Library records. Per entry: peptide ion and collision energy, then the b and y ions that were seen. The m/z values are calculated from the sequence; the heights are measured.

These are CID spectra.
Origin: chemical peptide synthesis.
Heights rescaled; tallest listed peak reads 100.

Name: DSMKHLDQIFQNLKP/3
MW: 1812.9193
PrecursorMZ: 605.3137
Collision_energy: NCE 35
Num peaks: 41
179.13 1 y3++
203.07 1 b2
236.15 1 y4++
244.17 6 y2
300.13 3 b5++
300.18 3 y5++
334.11 1 b3
356.68 9 b6++
357.25 4 y3
414.19 15 b7++
430.26 5 y7++
462.20 6 b4
471.29 7 y4
478.22 13 b8++
494.28 9 y8++
534.76 24 b9++
551.80 16 y9++
599.26 3 b5
599.35 3 y5
608.29 1 b10++
608.34 1 y10++
672.32 13 b11++
712.34 12 b6
729.35 23 b12++
740.92 8 y12++
746.42 28 y6
785.89 60 b13++
827.37 11 b7
849.94 100 b14++
849.95 100 y14++
859.50 12 y7
955.43 5 b8
987.56 6 y8
1068.51 3 b9
1102.59 1 y9
1215.58 1 b10
1215.67 1 y10
1343.64 1 b11
1352.73 1 y11
1457.68 1 b12
1570.77 1 b13

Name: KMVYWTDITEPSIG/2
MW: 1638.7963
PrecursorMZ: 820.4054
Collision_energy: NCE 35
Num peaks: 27
260.14 1 b2
276.16 1 y3
359.21 2 b3
373.21 42 y4
502.25 4 y5
519.26 1 b8++
522.27 5 b4
603.30 4 y6
634.30 3 b10++
682.83 5 b11++
708.35 13 b5
716.38 4 y7
726.35 8 b12++
782.89 26 b13++
809.40 3 b6
831.41 1 y8
924.43 4 b7
932.46 6 y9
1037.51 16 b8
1118.54 4 y10
1138.56 11 b9
1267.60 100 b10
1281.60 4 y11
1364.66 1 b11
1380.67 1 y12
1451.69 4 b12
1511.71 1 y13

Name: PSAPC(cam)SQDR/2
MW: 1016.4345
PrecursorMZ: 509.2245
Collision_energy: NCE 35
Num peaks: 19
175.12 6 y1
185.09 5 b2
256.13 14 b3
290.15 2 y2
333.14 3 y5++
353.18 2 b4
381.66 23 y6++
417.18 33 y7++
418.20 5 y3
460.70 5 y8++
505.24 3 y4
513.21 1 b5
600.24 5 b6
665.27 7 y5
728.30 2 b7
762.32 100 y6
833.36 24 y7
843.33 9 b8
920.39 14 y8

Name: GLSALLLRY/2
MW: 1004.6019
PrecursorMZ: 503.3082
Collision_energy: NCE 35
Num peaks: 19
171.11 2 b2
182.08 29 y1
258.14 2 b3
329.18 3 b4
338.18 22 y2
339.22 3 y5++
374.74 1 y6++
412.77 100 b8++
418.26 4 y7++
442.27 15 b5
451.27 27 y3
474.80 1 y8++
555.35 20 b6
564.35 27 y4
668.43 15 b7
677.43 11 y5
748.47 3 y6
824.54 87 b8
835.50 8 y7

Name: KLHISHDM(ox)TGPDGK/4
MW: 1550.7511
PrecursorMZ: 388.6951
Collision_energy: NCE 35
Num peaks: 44
127.09 1 b3+++
147.11 2 y1
190.13 2 b3++
204.13 100 y2
208.61 15 y4++
237.12 5 y5++
239.48 1 b6+++
242.19 2 b2
246.67 2 b4++
277.82 2 b7+++
287.65 5 y6++
290.18 1 b5++
319.16 12 y3
326.83 14 b8+++
358.71 19 b6++
360.51 10 b9+++
361.16 13 y7++
379.25 68 b3
379.52 68 b10+++
391.85 1 y11+++
411.87 2 b11+++
416.21 79 y4
416.23 79 b7++
418.68 5 y8++
437.53 4 y12+++
450.22 76 b12+++
469.22 22 b13+++
473.24 15 y5
475.23 13 y13+++
487.21 4 y9++
489.74 9 b8++
492.33 17 b4
530.72 7 y10++
540.27 8 b9++
568.78 50 b10++
574.28 11 y6
579.36 1 b5
587.26 6 y11++
617.31 2 b11++
674.82 1 b12++
703.33 1 b13++
721.32 1 y7
831.45 1 b7
836.35 1 y8

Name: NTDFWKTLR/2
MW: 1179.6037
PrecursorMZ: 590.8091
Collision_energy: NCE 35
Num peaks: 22
175.12 9 y1
216.10 33 b2
259.18 1 y4++
288.20 18 y2
331.12 21 b3
352.22 8 y5++
389.25 85 y3
425.75 53 y6++
447.21 1 b7++
478.19 15 b4
483.26 86 y7++
503.75 1 b8++
517.35 91 y4
533.79 87 y8++
664.27 19 b5
703.42 100 y5
792.37 2 b6
850.49 74 y6
893.42 5 b7
965.52 64 y7
1006.50 8 b8
1066.57 3 y8

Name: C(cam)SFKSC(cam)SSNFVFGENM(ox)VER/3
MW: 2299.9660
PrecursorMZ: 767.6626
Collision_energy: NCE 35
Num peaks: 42
248.07 2 b2
262.12 3 b4++
304.16 8 y2
332.66 2 y5++
395.14 7 b3
397.18 5 y6++
403.23 8 y3
425.69 8 y7++
429.17 5 b7++
499.22 30 y8++
523.23 14 b4
529.71 10 b9++
548.76 19 y9++
550.27 16 y4
603.24 72 b10++
610.27 17 b5
622.29 18 y10++
652.77 94 b11++
664.31 35 y5
679.31 8 y11++
726.31 74 b12++
754.82 42 b13++
770.30 1 b6
793.35 26 y6
819.34 20 b14++
846.36 11 y14++
850.37 83 y7
876.36 12 b15++
944.36 12 b8
949.88 11 b16++
953.92 7 y16++
997.44 100 y8
999.41 52 b17++
1063.93 18 b18++
1070.97 11 y18++
1096.51 16 y9
1205.47 6 b10
1243.58 1 y10
1304.54 20 b11
1444.65 1 y12
1637.67 1 b14
1691.72 1 y14

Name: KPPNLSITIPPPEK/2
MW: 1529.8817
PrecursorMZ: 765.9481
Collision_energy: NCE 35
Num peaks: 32
226.15 1 b2
276.16 1 y2
323.21 1 b3
373.21 7 y3
391.23 1 y7++
426.25 1 b8++
437.25 1 b4
470.26 18 y4
491.28 2 y9++
531.32 1 b10++
550.33 5 b5
567.31 89 y5
628.37 1 b12++
637.37 2 b6
653.37 5 y12++
680.40 7 y6
692.90 5 b13++
701.90 100 y13++
750.45 6 b7
781.45 3 y7
851.50 3 b8
894.53 3 y8
964.58 89 b9
981.56 8 y9
1061.64 7 b10
1094.65 2 y10
1158.69 2 b11
1208.69 4 y11
1255.74 1 b12
1305.74 18 y12
1384.78 4 b13
1402.79 3 y13

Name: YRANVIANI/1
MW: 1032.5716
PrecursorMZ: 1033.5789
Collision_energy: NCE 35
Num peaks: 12
317.18 1 y3
320.17 14 b2
391.21 7 b3
430.27 3 y4
505.25 13 b4
529.33 2 y5
604.32 7 b5
643.38 1 y6
717.40 20 b6
788.44 37 b7
870.52 8 y8
902.48 100 b8

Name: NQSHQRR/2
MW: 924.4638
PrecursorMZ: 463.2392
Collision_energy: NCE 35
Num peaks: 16
175.12 77 y1
234.10 3 b4++
243.11 40 b2
298.13 1 b5++
298.67 25 y4++
330.14 14 b3
331.22 12 y2
342.19 44 y5++
376.18 17 b6++
459.28 1 y3
467.20 8 b4
595.26 15 b5
596.34 13 y4
683.37 12 y5
751.36 100 b6
811.43 4 y6

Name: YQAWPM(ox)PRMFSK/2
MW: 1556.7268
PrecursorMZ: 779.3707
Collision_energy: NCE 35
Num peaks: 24
292.13 55 b2
363.17 76 b3
381.21 5 y3
383.21 2 y6++
505.25 21 y8++
512.25 3 y4
523.75 10 b8++
549.25 37 b4
589.27 13 b9++
646.30 6 b5
668.35 6 y5
697.84 13 y11++
706.32 9 b11++
765.41 28 y6
793.33 2 b6
890.39 4 b7
912.44 7 y7
1009.50 100 y8
1046.49 2 b8
1195.58 7 y9
1266.61 5 y10
1324.60 1 b10
1394.67 1 y11
1411.63 1 b11

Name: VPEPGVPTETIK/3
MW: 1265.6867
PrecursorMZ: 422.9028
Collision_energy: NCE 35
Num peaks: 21
147.11 2 y1
181.13 1 y3++
197.13 5 b2
260.20 1 y2
296.17 1 y5++
326.17 7 b3
344.70 17 y6++
361.24 3 y3
394.23 3 y7++
423.22 1 b4
480.25 100 b5
490.29 1 y4
535.79 2 y10++
579.31 67 b6
584.32 2 y11++
591.33 1 y5
676.37 1 b7
688.39 3 y6
777.41 1 b8
844.48 1 y8
1070.57 1 y10

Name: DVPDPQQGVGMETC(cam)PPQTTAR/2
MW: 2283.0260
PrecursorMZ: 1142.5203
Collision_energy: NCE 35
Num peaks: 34
347.20 1 y3
427.18 1 b4
448.25 4 y4
576.31 1 y5
652.29 2 b6
673.36 4 y6
674.80 2 y12++
724.34 2 y13++
770.42 100 y7
780.35 6 b7
816.88 1 y15++
837.37 3 b8
880.91 1 y16++
930.45 74 y8
936.44 17 b9
993.46 3 b10
1031.49 13 y9
1085.01 2 y20++
1124.50 11 b11
1160.54 12 y10
1253.55 5 b12
1291.58 4 y11
1348.60 33 y12
1354.59 5 b13
1447.67 4 y13
1504.69 11 y14
1514.62 25 b14
1611.68 1 b15
1632.75 4 y15
1708.73 1 b16
1760.81 1 y16
1836.79 1 b17
1857.86 1 y17
1937.84 1 b18